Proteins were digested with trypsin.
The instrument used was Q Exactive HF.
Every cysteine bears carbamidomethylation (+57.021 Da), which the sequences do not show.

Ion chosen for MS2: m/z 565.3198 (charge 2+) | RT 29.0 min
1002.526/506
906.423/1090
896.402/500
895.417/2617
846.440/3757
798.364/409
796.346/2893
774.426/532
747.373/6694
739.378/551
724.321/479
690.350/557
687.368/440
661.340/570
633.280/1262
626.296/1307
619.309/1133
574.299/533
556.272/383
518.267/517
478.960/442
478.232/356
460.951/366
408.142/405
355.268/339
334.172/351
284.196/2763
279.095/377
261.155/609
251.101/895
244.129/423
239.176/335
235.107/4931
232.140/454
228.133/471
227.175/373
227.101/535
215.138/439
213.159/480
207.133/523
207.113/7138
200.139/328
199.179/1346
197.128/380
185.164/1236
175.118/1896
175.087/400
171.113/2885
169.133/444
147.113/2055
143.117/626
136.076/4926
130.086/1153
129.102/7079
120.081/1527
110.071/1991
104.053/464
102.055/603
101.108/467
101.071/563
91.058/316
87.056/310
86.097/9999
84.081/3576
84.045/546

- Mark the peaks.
  175.12 (y1 +R); 232.14 (y2 +G); 518.27 (y5 +GQT); 619.31 (y6 +T); 690.35 (y7 +A); 747.37 (y8 +G); 846.44 (y9 +V); 171.11 (b2 +VA); 284.20 (b3 +I); 143.12 (a2); 228.13 (VGA internal); 84.05 (imm. Q-NH3); 86.10 (imm. L/I); 101.07 (imm. Q)

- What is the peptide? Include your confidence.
  VAIVGATGQTGR (99%)
Further peaks fit a co-eluting peptide: SFVYNEENK (2+), giving 147.11 (y1); 235.11 (b2); 261.16 (y2); 334.17 (b3); 633.28 (y5); 796.35 (y6); 895.42 (y7)